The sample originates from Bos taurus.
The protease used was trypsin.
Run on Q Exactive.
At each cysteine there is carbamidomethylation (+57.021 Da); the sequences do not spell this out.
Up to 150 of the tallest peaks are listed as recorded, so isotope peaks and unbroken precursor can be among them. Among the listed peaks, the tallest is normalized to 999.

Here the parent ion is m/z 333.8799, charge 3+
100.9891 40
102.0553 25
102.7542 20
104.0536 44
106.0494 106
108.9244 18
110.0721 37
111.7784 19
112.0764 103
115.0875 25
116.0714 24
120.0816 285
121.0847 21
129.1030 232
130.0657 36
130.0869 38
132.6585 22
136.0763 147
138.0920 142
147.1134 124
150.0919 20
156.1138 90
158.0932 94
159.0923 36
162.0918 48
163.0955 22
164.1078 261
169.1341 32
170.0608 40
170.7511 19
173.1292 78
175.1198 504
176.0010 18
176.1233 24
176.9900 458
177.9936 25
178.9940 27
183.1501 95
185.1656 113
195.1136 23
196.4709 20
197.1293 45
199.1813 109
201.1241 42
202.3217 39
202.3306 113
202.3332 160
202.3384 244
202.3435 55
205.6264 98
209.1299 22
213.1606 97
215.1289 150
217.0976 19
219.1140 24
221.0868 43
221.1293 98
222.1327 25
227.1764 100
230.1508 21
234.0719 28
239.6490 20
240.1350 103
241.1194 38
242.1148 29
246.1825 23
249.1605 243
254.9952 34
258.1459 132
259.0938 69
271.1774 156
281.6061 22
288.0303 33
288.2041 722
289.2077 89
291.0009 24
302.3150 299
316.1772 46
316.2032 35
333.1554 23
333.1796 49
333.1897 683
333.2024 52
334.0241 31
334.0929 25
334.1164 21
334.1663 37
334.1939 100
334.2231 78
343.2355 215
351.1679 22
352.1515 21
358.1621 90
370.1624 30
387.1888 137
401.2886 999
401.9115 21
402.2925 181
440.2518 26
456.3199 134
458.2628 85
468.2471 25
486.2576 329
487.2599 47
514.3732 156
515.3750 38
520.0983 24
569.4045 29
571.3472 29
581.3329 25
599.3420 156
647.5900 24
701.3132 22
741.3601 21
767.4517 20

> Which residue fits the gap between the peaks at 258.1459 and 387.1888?
The separation is 129.0429, consistent with glutamate (E) at residue mass 129.0426.

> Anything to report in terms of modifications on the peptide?
Modifications to report: none.

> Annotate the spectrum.
- 175.1198: y1 +R
- 288.2041: y2 +L
- 401.2886: y3 +I
- 514.3732: y4 +L
- 258.1459: b2 +KE
- 387.1888: b3 +E
- 486.2576: b4 +V
- 599.3420: b5 +L
- 158.0932: y1-NH3
- 271.1774: y2-NH3
- 240.1350: b2-H2O
- 241.1194: b2-NH3
- 370.1624: b3-NH3
- 468.2471: b4-H2O
- 581.3329: b5-H2O
- 230.1508: a2
- 458.2628: a4
- 571.3472: a5
- 358.1621: internal EEV
- 102.0553: E immonium
- 176.1233: y1 iso1
- 289.2077: y2 iso1
- 402.2925: y3 iso1
- 487.2599: b4 iso1
- 515.3750: y4 iso1

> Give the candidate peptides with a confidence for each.
KEEVLILR (99%)

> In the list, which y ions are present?
y1, y2, y3 and y4.

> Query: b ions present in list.
b2, b3, b4 and b5.

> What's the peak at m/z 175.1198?
At m/z 175.1198 the ion is y1, which denotes the last residue (R), charge 1+.